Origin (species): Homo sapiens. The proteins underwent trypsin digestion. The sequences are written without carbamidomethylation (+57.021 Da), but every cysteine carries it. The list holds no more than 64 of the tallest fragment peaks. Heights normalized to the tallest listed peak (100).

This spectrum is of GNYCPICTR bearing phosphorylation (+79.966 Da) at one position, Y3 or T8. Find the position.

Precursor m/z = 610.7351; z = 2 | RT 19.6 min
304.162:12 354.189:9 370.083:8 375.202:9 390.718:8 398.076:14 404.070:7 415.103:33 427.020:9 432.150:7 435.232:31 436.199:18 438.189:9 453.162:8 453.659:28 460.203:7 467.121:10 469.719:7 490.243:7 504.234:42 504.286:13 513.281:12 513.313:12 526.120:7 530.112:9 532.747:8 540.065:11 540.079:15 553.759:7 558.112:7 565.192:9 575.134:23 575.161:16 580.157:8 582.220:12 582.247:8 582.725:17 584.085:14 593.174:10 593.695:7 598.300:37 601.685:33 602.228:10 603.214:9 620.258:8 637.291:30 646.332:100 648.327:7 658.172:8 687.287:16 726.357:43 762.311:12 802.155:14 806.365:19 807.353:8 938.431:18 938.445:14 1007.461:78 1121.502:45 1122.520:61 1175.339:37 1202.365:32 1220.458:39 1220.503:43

The fragment evidence, b(3) at 415.103, b(4) at 575.134 and y(5) at 646.332, agrees with Y3 but not with T8. The modification sits at Y3, so the peptide is GNY[Phospho]CPICTR.

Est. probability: 99%
Peak assignments:
398.076,b(3)-17
415.103,b(3)
436.199,y(3)
558.112,b(4)-17
575.134,b(4)
582.220,y(8)^2
582.725,y(8)^2+i
602.228,p-17^2
646.332,y(5)
806.365,y(6)
1220.458,p